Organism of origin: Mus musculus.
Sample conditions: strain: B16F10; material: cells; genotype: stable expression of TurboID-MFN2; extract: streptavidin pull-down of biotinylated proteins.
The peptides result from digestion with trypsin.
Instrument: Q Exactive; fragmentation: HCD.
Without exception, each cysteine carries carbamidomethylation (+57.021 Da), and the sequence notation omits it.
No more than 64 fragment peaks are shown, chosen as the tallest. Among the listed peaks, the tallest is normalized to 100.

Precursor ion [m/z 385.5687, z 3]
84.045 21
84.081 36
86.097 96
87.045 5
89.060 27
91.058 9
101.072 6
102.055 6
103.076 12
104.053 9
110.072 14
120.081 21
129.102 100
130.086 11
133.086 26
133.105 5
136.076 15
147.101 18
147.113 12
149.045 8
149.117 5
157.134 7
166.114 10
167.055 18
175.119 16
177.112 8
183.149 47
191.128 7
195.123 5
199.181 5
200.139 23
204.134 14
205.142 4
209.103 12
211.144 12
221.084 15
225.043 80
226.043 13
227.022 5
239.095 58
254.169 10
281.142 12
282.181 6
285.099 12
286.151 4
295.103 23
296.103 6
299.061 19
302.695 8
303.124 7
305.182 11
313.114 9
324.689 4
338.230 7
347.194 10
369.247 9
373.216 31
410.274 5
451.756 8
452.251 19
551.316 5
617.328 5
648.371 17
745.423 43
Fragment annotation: {"147.11": "y1", "204.13": "y2", "305.18": "y3", "452.25": "y4", "551.32": "y5", "648.37": "y6", "324.69": "y6 2+", "745.42": "y7", "373.22": "y7 2+", "211.14": "b2", "282.18": "b3", "410.27": "b4", "254.17": "b5 2+", "302.70": "b6 2+", "129.10": "y1-H2O", "130.09": "y1-NH3", "183.15": "a2", "84.08": "imm. K-NH3", "86.10": "imm. L/I", "120.08": "imm. F"}
Proposed peptides:
#1 PIAKPPVFTGK (prob. 99%)
Monoisotopic mass: 1153.6859 Da; Backbone bonds with an ion: 9 of 10; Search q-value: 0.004; Taxon: Mus musculus; Observed mass: 1153.684 Da; Residues whose order the peaks leave open: P1-I2